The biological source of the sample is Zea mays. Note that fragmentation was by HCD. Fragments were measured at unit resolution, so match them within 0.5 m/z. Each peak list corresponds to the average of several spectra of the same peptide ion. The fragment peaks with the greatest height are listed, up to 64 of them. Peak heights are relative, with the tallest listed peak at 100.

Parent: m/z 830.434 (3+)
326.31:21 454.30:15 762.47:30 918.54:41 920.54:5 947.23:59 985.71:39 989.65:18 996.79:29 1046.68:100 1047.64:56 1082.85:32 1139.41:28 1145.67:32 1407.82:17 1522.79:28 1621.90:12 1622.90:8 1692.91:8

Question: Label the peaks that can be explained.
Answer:
1046.68 y10
947.23 y18 2+
1047.64 y10 13C
918.54 y8
1082.85 y21 2+
1145.67 y11
762.47 y6
996.79 y19 2+
1139.41 y22 2+
1522.79 y14
326.31 b3
989.65 y9
1407.82 y13
1621.90 y15
1622.90 y15 13C
1692.91 y16

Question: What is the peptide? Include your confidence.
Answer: LVLATVEAAVDDFVGAGVSEQDRK
Confidence: 99%

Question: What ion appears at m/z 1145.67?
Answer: m/z 1145.67 corresponds to y11, i.e. the last 11 residues (VGAGVSEQDRK), charge 1+.

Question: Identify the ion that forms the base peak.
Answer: The peak at m/z 1046.68 is y10: the last 10 residues (GAGVSEQDRK), charge 1+.

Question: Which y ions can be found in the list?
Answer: y6, y8, y9, y10, y11, y13, y14, y15, y16, y18, y19, y21 and y22.

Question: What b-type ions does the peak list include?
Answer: b3.